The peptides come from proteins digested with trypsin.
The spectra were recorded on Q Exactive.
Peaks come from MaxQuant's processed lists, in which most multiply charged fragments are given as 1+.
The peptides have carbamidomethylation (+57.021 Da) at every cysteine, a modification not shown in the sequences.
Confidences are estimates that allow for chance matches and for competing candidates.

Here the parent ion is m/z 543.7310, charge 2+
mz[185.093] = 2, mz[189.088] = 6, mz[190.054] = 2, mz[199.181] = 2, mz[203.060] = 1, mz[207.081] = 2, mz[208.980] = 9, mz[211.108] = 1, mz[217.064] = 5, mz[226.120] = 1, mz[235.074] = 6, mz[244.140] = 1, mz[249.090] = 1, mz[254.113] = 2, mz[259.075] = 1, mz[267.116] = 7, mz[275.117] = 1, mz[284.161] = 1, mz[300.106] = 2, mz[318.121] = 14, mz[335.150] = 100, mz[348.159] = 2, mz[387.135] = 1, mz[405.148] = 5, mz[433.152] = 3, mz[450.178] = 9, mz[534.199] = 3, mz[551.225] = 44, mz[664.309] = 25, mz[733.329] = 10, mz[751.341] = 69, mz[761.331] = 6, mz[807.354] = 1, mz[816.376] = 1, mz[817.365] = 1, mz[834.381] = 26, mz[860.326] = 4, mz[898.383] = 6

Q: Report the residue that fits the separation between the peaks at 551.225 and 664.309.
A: The gap equals 113.084 and corresponds to leucine or isoleucine (L/I), which has a residue mass of 113.084.

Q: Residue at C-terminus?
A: It is arginine (R).

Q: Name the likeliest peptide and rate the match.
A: STM(ox)SITDCR
Est. probability: 0.99

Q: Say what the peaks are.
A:
335.150	y2
450.178	y3
551.225	y4
664.309	y5
751.341	y6
898.383	y7
189.088	b2
318.121	y2-NH3
433.152	y3-NH3
534.199	y4-NH3
733.329	y6-H2O
834.381	y7-CH4SO
405.148	b4-H2O
207.081	internal M(ox)S-CO
217.064	internal M(ox)S-H2O
235.074	internal M(ox)S
249.090	internal TM(ox)
348.159	internal M(ox)SI

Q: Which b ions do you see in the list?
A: b2.